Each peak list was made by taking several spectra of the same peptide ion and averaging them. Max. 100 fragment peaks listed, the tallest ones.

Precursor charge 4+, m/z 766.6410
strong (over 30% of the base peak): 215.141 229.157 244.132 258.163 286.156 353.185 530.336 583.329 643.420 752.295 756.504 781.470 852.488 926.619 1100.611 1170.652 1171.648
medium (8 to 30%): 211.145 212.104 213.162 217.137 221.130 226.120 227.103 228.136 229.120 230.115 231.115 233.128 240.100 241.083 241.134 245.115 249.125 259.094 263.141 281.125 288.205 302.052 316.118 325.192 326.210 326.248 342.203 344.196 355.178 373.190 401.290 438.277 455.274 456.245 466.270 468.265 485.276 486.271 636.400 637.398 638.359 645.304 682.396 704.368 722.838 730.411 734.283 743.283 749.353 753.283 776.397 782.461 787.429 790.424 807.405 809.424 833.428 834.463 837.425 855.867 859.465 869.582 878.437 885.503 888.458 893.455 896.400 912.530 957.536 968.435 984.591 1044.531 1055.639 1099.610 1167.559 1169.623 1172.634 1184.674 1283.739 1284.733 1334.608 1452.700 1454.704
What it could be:
- WVSLPGEGGHVDFAPNSEEEGIILEILR (99%)
PTMs: none | Chemical formula: C138H211N35O44 | Calculated monoisotopic mass: 3062.5349 Da | Intensity explained: 28% | Order not shown by the fragments: W1-V2, G6-A14, P15-E19, L27-R28
Matched peaks: y(2) = 288.205, y(3) = 401.290, y(4) = 530.336, y(5) = 643.420, y(6) = 756.504, y(7) = 869.582, y(8) = 926.619, y(9) = 1055.639, b(2) = 286.156, b(3) = 373.190, b(4) = 486.271, b(5) = 583.329, b(14) = 1452.700, b(3)-H2O = 355.178, b(4)-H2O = 468.265, a(2) = 258.163, internal-EEG = 316.118

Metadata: Sample organism: Escherichia coli. The fragmentation method was HCD.